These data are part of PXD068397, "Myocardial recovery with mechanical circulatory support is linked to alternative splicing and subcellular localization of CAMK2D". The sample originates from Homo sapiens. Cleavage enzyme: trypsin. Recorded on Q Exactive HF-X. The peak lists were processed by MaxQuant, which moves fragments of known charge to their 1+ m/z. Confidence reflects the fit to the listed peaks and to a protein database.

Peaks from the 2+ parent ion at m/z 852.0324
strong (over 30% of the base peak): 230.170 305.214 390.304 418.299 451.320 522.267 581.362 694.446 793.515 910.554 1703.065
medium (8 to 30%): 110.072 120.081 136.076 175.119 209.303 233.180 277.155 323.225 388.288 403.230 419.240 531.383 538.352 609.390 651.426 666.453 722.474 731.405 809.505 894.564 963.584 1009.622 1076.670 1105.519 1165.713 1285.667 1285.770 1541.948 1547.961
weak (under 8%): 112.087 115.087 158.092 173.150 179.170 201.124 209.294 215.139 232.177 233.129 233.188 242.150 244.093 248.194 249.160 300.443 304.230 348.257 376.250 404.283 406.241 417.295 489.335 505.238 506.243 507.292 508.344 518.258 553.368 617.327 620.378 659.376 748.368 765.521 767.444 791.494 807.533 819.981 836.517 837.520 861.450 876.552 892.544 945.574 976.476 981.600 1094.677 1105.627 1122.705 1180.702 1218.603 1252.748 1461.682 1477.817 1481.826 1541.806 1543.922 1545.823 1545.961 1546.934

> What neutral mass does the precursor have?
Subtract 1.00728 from the m/z and multiply the result by 2: 1702.050 Da.

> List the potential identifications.
[+304.2071]-IYLVTSLASK[+304.2071]
Reliability: firm, 99%
Competing matches: n/a

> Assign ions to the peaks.
451.320,y1
538.352,y2
609.390,y3
722.474,y4
809.505,y5
910.554,y6
1009.622,y7
1122.705,y8
1285.770,y9
418.299,b1
581.362,b2
694.446,b3
793.515,b4
894.564,b5
981.600,b6
1094.677,b7
1165.713,b8
1252.748,b9
791.494,y5-18
892.544,y6-18
876.552,b5-18
963.584,b6-18
1076.670,b7-18
390.304,a1
553.368,a2
666.453,a3
765.521,a4
1703.065,prec
201.124,internal VT
249.160,internal YL-28
277.155,internal YL
136.076,immonium Y
305.214,whole tag

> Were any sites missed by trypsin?
Missed sites: 0.

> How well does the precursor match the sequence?
Computed m/z 852.0336, giving -1.4 ppm error.

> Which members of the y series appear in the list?
y1, y2, y3, y4, y5, y6, y7, y8 and y9.

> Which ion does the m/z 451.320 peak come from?
For m/z 451.320, the assignment is y1: the last residue (K), charge 1+.